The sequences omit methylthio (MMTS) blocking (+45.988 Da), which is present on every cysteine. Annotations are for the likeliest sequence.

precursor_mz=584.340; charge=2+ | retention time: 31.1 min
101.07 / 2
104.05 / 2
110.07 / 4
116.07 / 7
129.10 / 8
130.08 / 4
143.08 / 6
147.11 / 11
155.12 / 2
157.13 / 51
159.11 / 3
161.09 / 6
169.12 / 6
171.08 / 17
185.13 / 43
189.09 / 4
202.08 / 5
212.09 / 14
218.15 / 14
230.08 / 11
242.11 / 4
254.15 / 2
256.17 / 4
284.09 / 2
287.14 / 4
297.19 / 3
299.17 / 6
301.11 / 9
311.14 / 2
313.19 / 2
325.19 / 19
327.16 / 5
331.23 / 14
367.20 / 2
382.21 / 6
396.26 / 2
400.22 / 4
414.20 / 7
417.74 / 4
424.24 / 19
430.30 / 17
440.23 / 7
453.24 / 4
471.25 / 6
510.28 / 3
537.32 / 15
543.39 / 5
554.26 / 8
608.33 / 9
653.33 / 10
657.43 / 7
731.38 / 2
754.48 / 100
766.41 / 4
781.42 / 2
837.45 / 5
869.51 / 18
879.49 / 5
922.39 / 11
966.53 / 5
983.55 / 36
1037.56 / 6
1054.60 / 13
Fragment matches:
mz,ion
754.48,y7
157.13,a2
185.13,b2
983.55,y9
325.19,internal-PNI
869.51,y8
430.30,y4
218.15,y2
331.23,y3
1054.60,y10
147.11,y1
230.08,internal-ND
301.11,internal-AND
129.10,y1-H2O
657.43,y6
414.20,b4
1037.56,y10-NH3
299.17,b3
202.08,internal-ND-CO
543.39,y5
837.45,b8
966.53,y9-NH3
Putative IDs: {"LANDPNIVIAK": 0.99}
PTMs: none | Formula: C52H90N14O16 | Monoisotopic mass: 1166.6659 Da | Share of listed intensity explained: 64% | Observed mass: 1166.665 Da

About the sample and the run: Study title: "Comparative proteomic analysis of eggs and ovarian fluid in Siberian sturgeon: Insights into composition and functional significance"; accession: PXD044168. organism=Acipenser baerii. The proteins had been digested by trypsin. Acquisition was done on Orbitrap Exploris 480.